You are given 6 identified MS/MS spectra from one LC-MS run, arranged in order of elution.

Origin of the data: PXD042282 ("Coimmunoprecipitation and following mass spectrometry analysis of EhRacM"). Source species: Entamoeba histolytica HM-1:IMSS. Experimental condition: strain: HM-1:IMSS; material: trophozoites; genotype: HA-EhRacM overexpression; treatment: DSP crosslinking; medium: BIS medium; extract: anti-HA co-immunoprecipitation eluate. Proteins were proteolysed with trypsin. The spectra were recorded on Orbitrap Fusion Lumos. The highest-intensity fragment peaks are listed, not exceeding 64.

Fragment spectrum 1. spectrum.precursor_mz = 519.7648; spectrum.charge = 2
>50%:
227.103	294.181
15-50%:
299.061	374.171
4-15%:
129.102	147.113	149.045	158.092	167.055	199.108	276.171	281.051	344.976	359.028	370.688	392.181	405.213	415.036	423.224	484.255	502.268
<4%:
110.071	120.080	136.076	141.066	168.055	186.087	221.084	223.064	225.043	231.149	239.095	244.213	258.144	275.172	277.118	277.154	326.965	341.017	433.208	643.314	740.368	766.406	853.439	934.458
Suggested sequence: NASTNYIQK
Match probability: 0.90
Not ruled out: n/a
Monoisotopic mass: 1037.5142 Da | Protein: Diaphanous protein, homolog 1, putative (EHI_118260, C4LZ08) | Protein positions: 174-182 | Residues whose order the peaks leave open: N1-A2, N5-I7
Ions assigned: [(147.113, "y1"), (275.172, "y2"), (766.406, "y6"), (853.439, "y7"), (186.087, "b2"), (374.171, "b4"), (129.102, "y1-H2O"), (258.144, "y2-NH3"), (158.092, "a2"), (136.076, "imm. Y")]

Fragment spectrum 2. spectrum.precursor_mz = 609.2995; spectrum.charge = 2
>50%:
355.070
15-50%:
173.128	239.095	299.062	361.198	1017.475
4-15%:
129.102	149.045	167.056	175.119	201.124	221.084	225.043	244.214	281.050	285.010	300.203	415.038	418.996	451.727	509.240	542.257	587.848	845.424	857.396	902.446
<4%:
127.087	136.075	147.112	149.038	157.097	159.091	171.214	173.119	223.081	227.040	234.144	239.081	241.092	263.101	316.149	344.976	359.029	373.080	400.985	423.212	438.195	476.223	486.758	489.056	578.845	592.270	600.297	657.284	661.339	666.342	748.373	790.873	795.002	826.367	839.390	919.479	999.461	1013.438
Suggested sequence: TVDGPSGKDWR
Match probability: 0.99
Not ruled out: n/a
Monoisotopic mass: 1216.5836 Da | Protein: Glyceraldehyde-3-phosphate dehydrogenase (EHI_008200, C4LVR9) | Protein positions: 186-196 | Residues whose order the peaks leave open: T1-V2, G7-K8
Ions assigned: [(175.119, "y1"), (361.198, "y2"), (476.223, "y3"), (661.339, "y5"), (748.373, "y6"), (845.424, "y7"), (423.212, "y7++"), (902.446, "y8"), (451.727, "y8++"), (1017.475, "y9"), (509.240, "y9++"), (201.124, "b2"), (316.149, "b3"), (857.396, "b9"), (999.461, "y9-H2O"), (839.390, "b9-H2O"), (173.128, "a2"), (600.297, "prec-H2O++"), (159.091, "imm. W")]

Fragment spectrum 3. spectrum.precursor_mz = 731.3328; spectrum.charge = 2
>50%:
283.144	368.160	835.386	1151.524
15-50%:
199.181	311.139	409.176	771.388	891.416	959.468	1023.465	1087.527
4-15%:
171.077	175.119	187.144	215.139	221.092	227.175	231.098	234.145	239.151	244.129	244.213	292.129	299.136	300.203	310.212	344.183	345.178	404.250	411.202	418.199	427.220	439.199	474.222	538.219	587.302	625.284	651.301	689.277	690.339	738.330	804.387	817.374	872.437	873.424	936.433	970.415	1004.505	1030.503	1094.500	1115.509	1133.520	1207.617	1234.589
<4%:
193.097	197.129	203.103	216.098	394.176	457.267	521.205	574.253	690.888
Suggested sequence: FYGASTPSLEM(+15.99)DK
Match probability: 0.99
Not ruled out: n/a
Monoisotopic mass: 1460.6493 Da | Residues whose order the peaks leave open: F1-Y2, M11-K13
Ions assigned: [(409.176, "y3"), (538.219, "y4"), (651.301, "y5"), (738.330, "y6"), (835.386, "y7"), (418.199, "y7++"), (936.433, "y8"), (1023.465, "y9"), (1094.500, "y10"), (1151.524, "y11"), (311.139, "b2"), (368.160, "b3"), (439.199, "b4"), (244.129, "y2-H2O"), (345.178, "y3-CH4SO"), (474.222, "y4-CH4SO"), (587.302, "y5-CH4SO"), (771.388, "y7-CH4SO"), (817.374, "y7-H2O"), (872.437, "y8-CH4SO"), (959.468, "y9-CH4SO"), (1030.503, "y10-CH4SO"), (1087.527, "y11-CH4SO"), (1133.520, "y11-H2O"), (283.144, "a2"), (411.202, "a4"), (193.097, "int. YG-CO"), (216.098, "int. GAS"), (221.092, "int. YG"), (292.129, "int. YGA"), (427.220, "int. PSLE"), (574.253, "int. PSLEM(+15.99)"), (689.277, "int. PSLEM(+15.99)D")]

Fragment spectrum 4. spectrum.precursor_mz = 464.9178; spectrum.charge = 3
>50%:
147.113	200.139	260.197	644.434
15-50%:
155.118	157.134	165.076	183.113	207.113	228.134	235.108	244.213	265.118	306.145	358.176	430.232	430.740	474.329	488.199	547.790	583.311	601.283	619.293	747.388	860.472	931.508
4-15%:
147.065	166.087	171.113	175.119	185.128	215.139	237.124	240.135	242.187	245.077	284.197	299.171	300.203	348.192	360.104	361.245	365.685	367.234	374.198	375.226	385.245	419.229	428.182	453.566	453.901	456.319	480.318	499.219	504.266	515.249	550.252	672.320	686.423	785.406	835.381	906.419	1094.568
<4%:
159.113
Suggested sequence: NLAYAIKDEDLK
Match probability: 0.99
Not ruled out: n/a
Monoisotopic mass: 1391.7296 Da | Protein: Enhancer binding protein-2, putative (EHI_182670, C4LV48) | Protein positions: 143-154 | Residues whose order the peaks leave open: N1-L2
Ions assigned: [(147.113, "y1"), (260.197, "y2"), (375.226, "y3"), (504.266, "y4"), (619.293, "y5"), (747.388, "y6"), (374.198, "y6++"), (860.472, "y7"), (430.740, "y7++"), (931.508, "y8"), (1094.568, "y9"), (547.790, "y9++"), (583.311, "y10++"), (228.134, "b2"), (299.171, "b3"), (242.187, "y2-H2O"), (601.283, "y5-H2O"), (365.685, "y6-NH3++"), (200.139, "a2"), (157.134, "int. LA-CO"), (185.128, "int. LA"), (207.113, "int. AY-CO"), (235.108, "int. AY"), (245.077, "int. DE"), (306.145, "int. AYA"), (348.192, "int. LAY"), (360.104, "int. DED"), (419.229, "int. LAYA"), (488.199, "int. KDED")]

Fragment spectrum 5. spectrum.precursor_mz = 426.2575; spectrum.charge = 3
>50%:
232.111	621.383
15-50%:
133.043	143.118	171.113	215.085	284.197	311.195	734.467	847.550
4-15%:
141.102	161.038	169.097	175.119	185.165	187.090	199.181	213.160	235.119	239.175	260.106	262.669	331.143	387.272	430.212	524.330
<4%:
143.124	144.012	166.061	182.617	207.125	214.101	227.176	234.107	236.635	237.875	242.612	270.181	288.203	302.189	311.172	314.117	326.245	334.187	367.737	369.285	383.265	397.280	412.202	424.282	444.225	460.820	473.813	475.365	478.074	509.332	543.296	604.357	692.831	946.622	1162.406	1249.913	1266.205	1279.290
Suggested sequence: C(+57.02)VAVLLPHVIR
Match probability: 0.99
Not ruled out: n/a
Monoisotopic mass: 1275.7485 Da | Residues whose order the peaks leave open: C1-V2
Ions assigned: [(175.119, "y1"), (288.203, "y2"), (387.272, "y3"), (524.330, "y4"), (262.669, "y4++"), (621.383, "y5"), (311.195, "y5++"), (734.467, "y6"), (367.737, "y6++"), (847.550, "y7"), (424.282, "y7++"), (946.622, "y8"), (473.813, "y8++"), (509.332, "y9++"), (260.106, "b2"), (331.143, "b3"), (430.212, "b4"), (543.296, "b5"), (604.357, "y5-NH3"), (412.202, "b4-H2O"), (133.043, "a1"), (232.111, "a2"), (143.118, "int. VA-CO"), (171.113, "int. VA"), (185.165, "int. VL-CO"), (199.181, "int. LL-CO"), (207.125, "int. PH-CO"), (213.160, "int. VL"), (227.176, "int. LL"), (235.119, "int. PH"), (270.181, "int. VAV"), (284.197, "int. AVL"), (326.245, "int. VLL"), (334.187, "int. PHV"), (383.265, "int. VAVL"), (397.280, "int. AVLL")]

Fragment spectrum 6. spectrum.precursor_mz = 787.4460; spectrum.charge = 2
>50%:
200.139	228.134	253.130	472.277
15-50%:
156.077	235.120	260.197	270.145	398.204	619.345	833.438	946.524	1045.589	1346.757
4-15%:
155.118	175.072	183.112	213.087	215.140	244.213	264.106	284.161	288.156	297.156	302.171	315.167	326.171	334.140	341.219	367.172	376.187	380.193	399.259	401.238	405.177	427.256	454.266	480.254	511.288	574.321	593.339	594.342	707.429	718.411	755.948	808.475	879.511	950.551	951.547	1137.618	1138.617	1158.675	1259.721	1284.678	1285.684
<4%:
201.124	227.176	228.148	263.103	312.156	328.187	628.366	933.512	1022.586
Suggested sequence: NISTIVLDVFPDLK
Match probability: 0.99
Not ruled out: n/a
Monoisotopic mass: 1572.8763 Da | Protein: Ubiquitin carboxyl-terminal hydrolase, putative (EHI_200820, C4M3Y7) | Protein positions: 1862-1875 | Residues whose order the peaks leave open: N1-I2, P11-D12, L13-K14
Ions assigned: [(260.197, "y2"), (472.277, "y4"), (619.345, "y5"), (718.411, "y6"), (833.438, "y7"), (946.524, "y8"), (1045.589, "y9"), (1158.675, "y10"), (1259.721, "y11"), (1346.757, "y12"), (228.134, "b2"), (315.167, "b3"), (628.366, "b6"), (454.266, "y4-H2O"), (297.156, "b3-H2O"), (398.204, "b4-H2O"), (511.288, "b5-H2O"), (200.139, "a2"), (183.112, "int. IS-H2O"), (201.124, "int. IS"), (213.087, "int. PD"), (215.140, "int. TI"), (284.161, "int. IST-H2O"), (302.171, "int. IST"), (326.171, "int. PDL"), (328.187, "int. VLD"), (401.238, "int. STIV"), (427.256, "int. VLDV")]